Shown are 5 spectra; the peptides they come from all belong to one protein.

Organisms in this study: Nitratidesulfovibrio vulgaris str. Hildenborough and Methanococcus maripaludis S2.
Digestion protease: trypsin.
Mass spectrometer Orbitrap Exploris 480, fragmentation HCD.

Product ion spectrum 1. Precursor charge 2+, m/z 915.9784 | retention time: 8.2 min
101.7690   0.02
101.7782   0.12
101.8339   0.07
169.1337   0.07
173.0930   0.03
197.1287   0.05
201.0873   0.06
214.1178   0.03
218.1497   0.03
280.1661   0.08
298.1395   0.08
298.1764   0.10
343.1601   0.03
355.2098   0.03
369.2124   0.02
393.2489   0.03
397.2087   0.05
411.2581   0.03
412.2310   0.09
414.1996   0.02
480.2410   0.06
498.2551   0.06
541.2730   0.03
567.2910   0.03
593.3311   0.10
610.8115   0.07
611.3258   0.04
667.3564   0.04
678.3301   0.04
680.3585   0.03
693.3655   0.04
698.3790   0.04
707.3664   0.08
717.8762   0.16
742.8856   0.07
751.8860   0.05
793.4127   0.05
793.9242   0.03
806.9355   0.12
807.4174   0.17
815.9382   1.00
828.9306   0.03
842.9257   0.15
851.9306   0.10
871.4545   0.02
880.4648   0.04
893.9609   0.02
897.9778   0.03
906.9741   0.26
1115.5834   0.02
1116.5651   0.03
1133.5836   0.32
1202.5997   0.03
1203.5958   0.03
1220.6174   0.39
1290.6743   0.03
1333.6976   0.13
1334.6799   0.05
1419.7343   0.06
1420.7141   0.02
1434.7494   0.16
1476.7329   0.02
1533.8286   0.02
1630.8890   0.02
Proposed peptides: {"AEPVTISPTTRHEGHAK": "99%"}
Assigned peaks: 169.1337 is PV-CO internal, 173.0930 is a2+, 197.1287 is PV internal, 201.0873 is b2+, 218.1497 is y2+, 280.1661 is PVT-H2O internal, 298.1395 is b3+, 298.1764 is PVT internal, 355.2098 is y3+, 369.2124 is a4+, 397.2087 is b4+, 411.2581 is PVTI internal, 412.2310 is y4+, 480.2410 is b5-H2O+, 498.2551 is b5+, 541.2730 is y5+, 567.2910 is y10++, 593.3311 is b6-H2O+, 610.8115 is y11++, 667.3564 is y12++, 678.3301 is y6+, 680.3585 is b7-H2O+, 698.3790 is b7+, 717.8762 is y13++, 806.9355 is y15-H2O++, 807.4174 is b15++, 815.9382 is y15++, 842.9257 is b16++, 871.4545 is y16-H2O++, 880.4648 is y16++, 906.9741 is p-H2O++, 1115.5834 is y10-H2O+, 1116.5651 is y10-NH3+, 1133.5836 is y10+, 1202.5997 is y11-H2O+, 1203.5958 is y11-NH3+, 1220.6174 is y11+, 1290.6743 is b12+, 1333.6976 is y12+, 1419.7343 is b13+, 1434.7494 is y13+, 1476.7329 is b14+, 1533.8286 is y14+, 1630.8890 is y15+

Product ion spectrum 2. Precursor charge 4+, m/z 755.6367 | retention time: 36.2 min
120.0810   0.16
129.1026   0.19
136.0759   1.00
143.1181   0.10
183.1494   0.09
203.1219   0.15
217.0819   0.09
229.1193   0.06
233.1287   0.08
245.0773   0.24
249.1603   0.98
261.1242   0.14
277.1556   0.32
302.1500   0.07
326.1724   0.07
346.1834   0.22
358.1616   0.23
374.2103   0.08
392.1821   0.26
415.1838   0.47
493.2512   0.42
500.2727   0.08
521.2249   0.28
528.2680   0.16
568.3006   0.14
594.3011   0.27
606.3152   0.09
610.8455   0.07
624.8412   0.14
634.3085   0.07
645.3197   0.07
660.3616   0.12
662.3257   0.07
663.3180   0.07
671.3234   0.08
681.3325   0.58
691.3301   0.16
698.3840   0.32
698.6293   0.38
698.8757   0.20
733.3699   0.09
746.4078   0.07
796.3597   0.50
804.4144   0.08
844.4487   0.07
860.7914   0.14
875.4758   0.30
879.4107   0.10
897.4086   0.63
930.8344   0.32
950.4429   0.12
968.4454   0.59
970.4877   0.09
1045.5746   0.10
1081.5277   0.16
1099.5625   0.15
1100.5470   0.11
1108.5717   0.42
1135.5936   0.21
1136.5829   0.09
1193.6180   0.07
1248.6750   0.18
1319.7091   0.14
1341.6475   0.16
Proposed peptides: {"YLDEIGIPDLGKHNLPYIATDSTFGNR": "99%"}
Assigned peaks: 120.0810 is Imm-F, 136.0759 is Imm-Y, 217.0819 is TD internal, 229.1193 is LD internal, 233.1287 is PY-CO internal, 245.0773 is DE internal, 249.1603 is a2+, 261.1242 is PY internal, 277.1556 is b2+, 326.1724 is IPD internal, 346.1834 is y3+, 358.1616 is LDE internal, 374.2103 is LPY internal, 392.1821 is b3+, 415.1838 is DEIG internal, 493.2512 is y4+, 521.2249 is b4+, 594.3011 is y5+, 606.3152 is a5+, 634.3085 is b5+, 662.3257 is y12-H2O++, 663.3180 is y6-H2O+, 671.3234 is y12++, 681.3325 is y6+, 691.3301 is b6+, 796.3597 is y7+, 804.4144 is b7+, 897.4086 is y8+, 950.4429 is y9-H2O+, 968.4454 is y9+, 1081.5277 is y10+, 1099.5625 is y20-H2O++, 1193.6180 is y22++, 1341.6475 is y12+

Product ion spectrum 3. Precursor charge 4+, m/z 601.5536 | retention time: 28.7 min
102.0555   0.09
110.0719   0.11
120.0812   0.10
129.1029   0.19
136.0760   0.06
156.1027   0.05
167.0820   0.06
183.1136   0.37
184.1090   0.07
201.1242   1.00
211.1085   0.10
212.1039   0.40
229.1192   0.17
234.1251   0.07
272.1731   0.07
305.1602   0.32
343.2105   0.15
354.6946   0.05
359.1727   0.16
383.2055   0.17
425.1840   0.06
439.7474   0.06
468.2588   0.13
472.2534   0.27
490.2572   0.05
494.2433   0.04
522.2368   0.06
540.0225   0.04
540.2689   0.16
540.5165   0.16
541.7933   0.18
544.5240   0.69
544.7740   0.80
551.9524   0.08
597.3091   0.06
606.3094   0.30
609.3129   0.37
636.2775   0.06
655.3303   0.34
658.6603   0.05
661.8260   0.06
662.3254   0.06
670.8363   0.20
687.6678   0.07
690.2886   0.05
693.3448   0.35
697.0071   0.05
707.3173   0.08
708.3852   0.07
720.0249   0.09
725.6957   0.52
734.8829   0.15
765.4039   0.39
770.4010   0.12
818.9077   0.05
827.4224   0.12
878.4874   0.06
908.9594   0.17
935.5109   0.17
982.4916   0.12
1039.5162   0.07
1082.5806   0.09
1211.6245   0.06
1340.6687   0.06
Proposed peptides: {"EVPNFYNAKEEFGIGVHEAPR": "99%"}
Assigned peaks: 102.0555 is a1+, 110.0719 is Imm-H, 120.0812 is Imm-F, 136.0760 is Imm-Y, 184.1090 is PN-CO internal, 201.1242 is a2+, 211.1085 is b2-H2O+, 212.1039 is PN internal, 229.1192 is b2+, 272.1731 is y2+, 305.1602 is y5++, 343.2105 is y3+, 354.6946 is y6++, 359.1727 is PNF internal, 383.2055 is y7++, 425.1840 is NFY internal, 439.7474 is y8++, 468.2588 is y9++, 472.2534 is y4+, 490.2572 is y13+++, 522.2368 is PNFY internal, 541.7933 is y10++, 544.5240 is y19++++, 544.7740 is y19++++ M+1, 551.9524 is y15+++, 597.3091 is y11-H2O++, 606.3094 is y11++, 609.3129 is y5+, 636.2775 is PNFYN internal, 655.3303 is y17+++, 661.8260 is y12-H2O++, 662.3254 is y12-NH3++, 670.8363 is y12++, 687.6678 is b18+++, 693.3448 is y18+++, 707.3173 is PNFYNA internal, 708.3852 is y6+, 725.6957 is y19+++, 734.8829 is y13++, 765.4039 is y7+, 770.4010 is y14++, 818.9077 is y15-NH3++, 827.4224 is y15++, 878.4874 is y8+, 908.9594 is y16++, 935.5109 is y9+, 982.4916 is y17++, 1039.5162 is y18++, 1082.5806 is y10+, 1211.6245 is y11+, 1340.6687 is y12+

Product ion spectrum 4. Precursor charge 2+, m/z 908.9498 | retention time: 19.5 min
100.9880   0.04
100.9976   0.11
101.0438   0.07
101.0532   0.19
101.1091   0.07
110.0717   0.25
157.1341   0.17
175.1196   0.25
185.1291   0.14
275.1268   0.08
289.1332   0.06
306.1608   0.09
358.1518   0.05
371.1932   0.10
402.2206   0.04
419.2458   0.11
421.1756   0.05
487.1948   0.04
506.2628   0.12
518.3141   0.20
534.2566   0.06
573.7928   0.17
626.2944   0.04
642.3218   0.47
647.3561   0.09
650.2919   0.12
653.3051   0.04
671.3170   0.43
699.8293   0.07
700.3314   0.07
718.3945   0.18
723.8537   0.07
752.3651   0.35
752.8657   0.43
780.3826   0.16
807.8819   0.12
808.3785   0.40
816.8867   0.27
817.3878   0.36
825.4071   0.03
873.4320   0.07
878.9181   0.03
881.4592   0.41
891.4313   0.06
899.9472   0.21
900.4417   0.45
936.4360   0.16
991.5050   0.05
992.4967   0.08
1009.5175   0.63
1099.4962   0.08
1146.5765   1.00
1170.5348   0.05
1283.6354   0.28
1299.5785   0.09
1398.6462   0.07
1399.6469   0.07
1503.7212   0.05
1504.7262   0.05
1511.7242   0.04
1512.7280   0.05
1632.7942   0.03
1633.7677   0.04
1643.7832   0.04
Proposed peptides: {"AIEGYHHQYAEVIMR": "99%"}
Assigned peaks: 110.0717 is Imm-H, 157.1341 is a2+, 175.1196 is y1+, 185.1291 is b2+, 275.1268 is HH internal, 289.1332 is y2-NH3+, 306.1608 is y2+, 358.1518 is GYH internal, 371.1932 is b4+, 402.2206 is y3-NH3+, 419.2458 is y3+, 487.1948 is EGYH internal, 506.2628 is a5+, 518.3141 is y4+, 534.2566 is b5+, 573.7928 is y9++, 642.3218 is y10++, 647.3561 is y5+, 650.2919 is b11++, 653.3051 is b6-H2O+, 671.3170 is b6+, 699.8293 is b12++, 700.3314 is b12++ M+1, 718.3945 is y6+, 723.8537 is y11++, 752.3651 is y12++, 752.8657 is y12++ M+1, 780.3826 is a7+, 807.8819 is y13-H2O++, 808.3785 is b7+, 816.8867 is y13++, 817.3878 is y13++ M+1, 873.4320 is y14++, 881.4592 is y7+, 899.9472 is p-H2O++, 900.4417 is p-NH3++, 936.4360 is b8+, 991.5050 is y8-H2O+, 992.4967 is y8-NH3+, 1009.5175 is y8+, 1099.4962 is b9+, 1146.5765 is y9+, 1170.5348 is b10+, 1283.6354 is y10+, 1299.5785 is b11+, 1398.6462 is b12+, 1399.6469 is b12+ M+1, 1503.7212 is y12+, 1504.7262 is y12+ M+1, 1511.7242 is b13+, 1512.7280 is b13+ M+1

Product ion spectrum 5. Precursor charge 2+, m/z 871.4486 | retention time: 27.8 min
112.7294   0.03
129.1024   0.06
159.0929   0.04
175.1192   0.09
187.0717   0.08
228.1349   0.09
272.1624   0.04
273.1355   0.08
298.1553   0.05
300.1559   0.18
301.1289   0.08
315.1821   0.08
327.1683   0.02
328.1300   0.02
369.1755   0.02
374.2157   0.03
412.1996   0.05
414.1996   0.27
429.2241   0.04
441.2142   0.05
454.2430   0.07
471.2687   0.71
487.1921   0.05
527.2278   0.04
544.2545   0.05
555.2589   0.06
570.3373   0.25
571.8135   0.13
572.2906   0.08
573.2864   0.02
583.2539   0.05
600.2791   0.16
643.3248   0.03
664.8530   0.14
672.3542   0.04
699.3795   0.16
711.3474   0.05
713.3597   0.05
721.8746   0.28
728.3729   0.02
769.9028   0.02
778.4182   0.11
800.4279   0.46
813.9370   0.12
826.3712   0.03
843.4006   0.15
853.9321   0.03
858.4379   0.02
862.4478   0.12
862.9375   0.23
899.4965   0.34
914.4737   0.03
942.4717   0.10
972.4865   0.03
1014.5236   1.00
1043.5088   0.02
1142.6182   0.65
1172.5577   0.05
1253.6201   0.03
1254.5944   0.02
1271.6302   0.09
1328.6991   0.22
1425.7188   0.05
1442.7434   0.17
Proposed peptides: {"DAINWKDVTEVPAQR": "99%"}
Assigned peaks: 159.0929 is Imm-W, 175.1192 is y1+, 187.0717 is b2+, 228.1349 is IN internal, 272.1624 is a3+, 273.1355 is NW-CO internal, 300.1559 is b3+, 301.1289 is NW internal, 315.1821 is WK internal, 374.2157 is y3+, 414.1996 is b4+, 429.2241 is NWK internal, 454.2430 is y4-NH3+, 471.2687 is y4+, 544.2545 is NWKD internal, 570.3373 is y5+, 571.8135 is y10++, 583.2539 is b5-NH3+, 600.2791 is b5+, 664.8530 is y11++, 699.3795 is y6+, 711.3474 is b6-NH3+, 713.3597 is y12-NH3++, 721.8746 is y12++, 728.3729 is b6+, 769.9028 is y13-NH3++, 778.4182 is y13++, 800.4279 is y7+, 813.9370 is y14++, 826.3712 is b7-NH3+, 843.4006 is b7+, 862.4478 is p-H2O++, 862.9375 is p-NH3++, 899.4965 is y8+, 914.4737 is a8+, 942.4717 is b8+, 1014.5236 is y9+, 1043.5088 is b9+, 1142.6182 is y10+, 1172.5577 is b10+, 1253.6201 is b11-H2O+, 1254.5944 is b11-NH3+, 1271.6302 is b11+, 1328.6991 is y11+, 1425.7188 is y12-NH3+, 1442.7434 is y12+

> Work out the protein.
Coenzyme F420 hydrogenase subunit alpha (fruA, Q6LXG9, Methanococcus maripaludis).

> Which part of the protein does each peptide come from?
AEPVTISPTTRHEGHAK (2-18), YLDEIGIPDLGKHNLPYIATDSTFGNR (200-226), DAINWKDVTEVPAQR (227-241), EVPNFYNAKEEFGIGVHEAPR (318-338), AIEGYHHQYAEVIMR (372-386).

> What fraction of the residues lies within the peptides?
23% of the protein: 95 of 414 residues.